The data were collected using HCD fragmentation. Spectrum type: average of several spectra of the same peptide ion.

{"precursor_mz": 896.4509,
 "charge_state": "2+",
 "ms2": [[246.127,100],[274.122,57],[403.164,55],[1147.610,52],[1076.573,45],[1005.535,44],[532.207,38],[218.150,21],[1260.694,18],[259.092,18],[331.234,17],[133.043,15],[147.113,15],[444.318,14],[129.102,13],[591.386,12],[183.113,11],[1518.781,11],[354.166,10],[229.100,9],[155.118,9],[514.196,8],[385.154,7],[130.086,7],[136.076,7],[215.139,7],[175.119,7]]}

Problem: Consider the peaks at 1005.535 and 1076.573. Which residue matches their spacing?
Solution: The peaks are 71.038 apart, matching alanine (A) with residue mass 71.037.

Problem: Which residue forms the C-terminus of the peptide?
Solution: K = lysine.

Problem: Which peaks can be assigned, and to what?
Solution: 147.113 -> y1, 218.150 -> y2, 331.234 -> y3, 444.318 -> y4, 591.386 -> y5, 1005.535 -> y9, 1076.573 -> y10, 1147.610 -> y11, 1260.694 -> y12, 1518.781 -> y14, 274.122 -> b2, 403.164 -> b3, 532.207 -> b4, 129.102 -> y1-H2O, 130.086 -> y1-NH3, 385.154 -> b3-H2O, 514.196 -> b4-H2O, 133.043 -> a1, 246.127 -> a2, 259.092 -> int(EE)

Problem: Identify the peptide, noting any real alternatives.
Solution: C(+57.02)LEELAAGNNEFLLAK [99%]